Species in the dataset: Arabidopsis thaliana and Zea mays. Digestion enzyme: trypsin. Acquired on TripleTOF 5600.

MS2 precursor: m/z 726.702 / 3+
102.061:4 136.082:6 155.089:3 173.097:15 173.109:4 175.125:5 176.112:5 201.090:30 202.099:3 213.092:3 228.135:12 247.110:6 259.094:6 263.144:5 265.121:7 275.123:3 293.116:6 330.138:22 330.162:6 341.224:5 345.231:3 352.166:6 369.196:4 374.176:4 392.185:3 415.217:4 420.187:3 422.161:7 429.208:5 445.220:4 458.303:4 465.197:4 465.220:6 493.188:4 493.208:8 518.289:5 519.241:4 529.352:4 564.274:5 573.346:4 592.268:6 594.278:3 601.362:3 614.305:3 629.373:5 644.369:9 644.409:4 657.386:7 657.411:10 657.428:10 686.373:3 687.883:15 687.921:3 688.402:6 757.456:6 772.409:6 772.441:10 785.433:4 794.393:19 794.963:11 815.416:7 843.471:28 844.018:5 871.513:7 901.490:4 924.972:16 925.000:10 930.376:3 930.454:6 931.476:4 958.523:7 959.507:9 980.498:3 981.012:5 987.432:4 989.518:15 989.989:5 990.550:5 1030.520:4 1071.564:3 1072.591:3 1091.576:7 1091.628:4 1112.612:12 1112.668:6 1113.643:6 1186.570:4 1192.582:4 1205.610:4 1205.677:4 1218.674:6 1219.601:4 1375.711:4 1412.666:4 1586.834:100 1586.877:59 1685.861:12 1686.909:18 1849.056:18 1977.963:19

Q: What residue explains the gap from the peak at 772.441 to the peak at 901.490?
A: Spacing 129.049 -> glutamate (E), residue mass 129.043.

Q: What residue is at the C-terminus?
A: It is arginine (R).

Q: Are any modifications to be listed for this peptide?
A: None.

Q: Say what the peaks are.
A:
  175.125 y_1
  529.352 y_4
  657.411 y_6
  772.441 y_7
  901.490 y_8
  958.523 y_9
  1071.564 y_10
  1218.674 y_11
  687.883 y_12++
  1586.834 y_14
  1685.861 y_15
  843.471 y_15++
  924.972 y_16++
  1977.963 y_17
  989.518 y_17++
  201.090 b_2
  330.138 b_3
  493.188 b_4
  592.268 b_5
  785.433 y_14-NH3++
  980.498 y_17-H2O++
  981.012 y_17-NH3++
  173.097 a_2
  465.197 a_4
  564.274 a_5
  213.092 int. PD
  259.094 int. EE
  263.144 int. YV
  265.121 int. EY-CO
  293.116 int. EY
  369.196 int. PDR
  374.176 int. EYV-H2O
  392.185 int. EYV
  422.161 int. EEY
  686.373 int. PDRFLG

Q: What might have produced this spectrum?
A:
  AEEYVPDRFLGEDGAQLLR | 0.99
Another precursor seems to contribute: FTNGYNLADLVAR, 2+, precursor 727.38. Ions: y_3 345.231, b_4 420.187, y_5 573.346, y_7 757.456, y_8 871.513